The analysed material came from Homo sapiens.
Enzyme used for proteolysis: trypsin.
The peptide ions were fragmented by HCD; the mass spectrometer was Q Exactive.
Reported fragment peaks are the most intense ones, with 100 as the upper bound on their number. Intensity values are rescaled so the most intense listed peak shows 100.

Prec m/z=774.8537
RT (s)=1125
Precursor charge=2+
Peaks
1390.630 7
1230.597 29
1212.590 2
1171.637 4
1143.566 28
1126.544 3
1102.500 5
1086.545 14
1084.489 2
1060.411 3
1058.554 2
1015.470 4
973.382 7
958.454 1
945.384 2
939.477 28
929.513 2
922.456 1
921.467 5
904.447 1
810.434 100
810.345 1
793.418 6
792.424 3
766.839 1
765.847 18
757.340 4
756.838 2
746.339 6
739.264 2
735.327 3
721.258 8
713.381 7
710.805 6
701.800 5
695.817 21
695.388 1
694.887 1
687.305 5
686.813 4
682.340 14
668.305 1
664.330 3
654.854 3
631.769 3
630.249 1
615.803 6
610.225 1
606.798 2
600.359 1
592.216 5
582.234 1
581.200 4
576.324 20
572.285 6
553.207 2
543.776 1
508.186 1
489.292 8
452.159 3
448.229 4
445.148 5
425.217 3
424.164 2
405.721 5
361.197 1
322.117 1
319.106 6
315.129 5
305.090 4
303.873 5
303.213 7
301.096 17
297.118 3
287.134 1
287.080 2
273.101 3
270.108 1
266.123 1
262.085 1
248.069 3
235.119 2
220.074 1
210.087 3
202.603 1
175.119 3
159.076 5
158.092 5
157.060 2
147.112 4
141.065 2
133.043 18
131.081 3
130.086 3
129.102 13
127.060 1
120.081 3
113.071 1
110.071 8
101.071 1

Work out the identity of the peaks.
imm H 110.07; imm F 120.08; y1-18 129.10; y1-17 130.09; a2 131.08; imm C(cam) 133.04; b2-18 141.07; y1 147.11; b2 159.08; int. C[Carbamidomethyl]S-28 220.07; int. PH 235.12; int. C[Carbamidomethyl]S 248.07; int. TC[Carbamidomethyl] 262.09; int. C[Carbamidomethyl]SG-18 287.08; b3-18 301.10; y2 303.21; int. C[Carbamidomethyl]SG 305.09; b3 319.11; y6^2+ 405.72; b5-18 445.15; int. C[Carbamidomethyl]SGF 452.16; y3 489.29; y8^2+ 543.78; y9^2+ 572.29; y4 576.32; a6 582.23; b6-18 592.22; y10-18^2+ 606.80; b6 610.23; y10^2+ 615.80; int. PHSWR 664.33; y11-18^2+ 686.81; y11-17^2+ 687.31; y11^2+ 695.82; b12^2+ 701.80; y5 713.38; b7-18 721.26; b7 739.26; y12^2+ 746.34; p-18^2+ 765.85; y6-18 792.42; y6 810.43; y7-18 921.47; y7-17 922.46; y7 939.48; a9 945.38; b9 973.38; b10 1060.41; y8 1086.55; y9-17 1126.54; y9 1143.57; y10-18 1212.59; y10 1230.60; y11 1390.63

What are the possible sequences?
1. GTC[Carbamidomethyl]SGFEPHSWRK (very high)

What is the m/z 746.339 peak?
m/z 746.339 is labelled y12^2+, which refers to the last 12 residues (TCSGFEPHSWRK), charge 2+.

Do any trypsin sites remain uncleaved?
Missed after R12; count 1.